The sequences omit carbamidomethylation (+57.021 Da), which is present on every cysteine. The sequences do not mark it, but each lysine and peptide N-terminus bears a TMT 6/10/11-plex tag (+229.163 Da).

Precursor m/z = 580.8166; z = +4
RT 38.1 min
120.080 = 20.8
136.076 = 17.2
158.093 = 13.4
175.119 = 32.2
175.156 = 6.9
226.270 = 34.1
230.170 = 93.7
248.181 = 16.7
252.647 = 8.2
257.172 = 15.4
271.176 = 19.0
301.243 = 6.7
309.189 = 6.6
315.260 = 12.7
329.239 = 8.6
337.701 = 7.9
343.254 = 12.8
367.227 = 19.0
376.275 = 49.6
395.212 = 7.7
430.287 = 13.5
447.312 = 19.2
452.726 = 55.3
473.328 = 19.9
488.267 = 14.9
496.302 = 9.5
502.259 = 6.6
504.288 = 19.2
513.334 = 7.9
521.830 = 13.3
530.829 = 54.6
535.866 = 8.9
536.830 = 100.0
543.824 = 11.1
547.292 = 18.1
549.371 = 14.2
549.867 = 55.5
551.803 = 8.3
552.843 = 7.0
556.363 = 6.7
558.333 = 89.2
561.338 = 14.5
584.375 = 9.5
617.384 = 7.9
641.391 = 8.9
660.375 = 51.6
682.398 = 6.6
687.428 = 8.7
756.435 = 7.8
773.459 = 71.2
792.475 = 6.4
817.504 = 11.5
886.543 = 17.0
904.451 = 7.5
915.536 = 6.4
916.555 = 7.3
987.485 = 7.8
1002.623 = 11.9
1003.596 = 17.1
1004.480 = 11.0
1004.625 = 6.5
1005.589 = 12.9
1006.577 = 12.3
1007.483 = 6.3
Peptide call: HHLGDDVVLFTTDGAHK
ID confidence: 0.99
Modifications: only the fixed ones | Elemental formula: C98[13C]8H164N26[15N]2O30 | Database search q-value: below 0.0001 | Organism: Homo sapiens | Order taken from the database: L9-T12
Peak labels: 120.080 -> Imm-F; 230.170 -> cleaved tag; 252.647 -> b2²⁺; 257.172 -> y2²⁺; 309.189 -> b3²⁺; 337.701 -> b4²⁺; 367.227 -> b1; 376.275 -> y1; 395.212 -> b5²⁺; 452.726 -> b6²⁺; 496.302 -> y2-NH3; 502.259 -> b7²⁺; 504.288 -> b2; 513.334 -> y2; 551.803 -> b8²⁺; 584.375 -> y3; 617.384 -> b3; 641.391 -> y4; 756.435 -> y5; 904.451 -> b6

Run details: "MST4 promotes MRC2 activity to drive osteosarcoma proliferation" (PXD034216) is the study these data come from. The sample material stems from Homo sapiens. Protein cleavage by trypsin. Fragmentation by HCD; spectra measured on Orbitrap Fusion.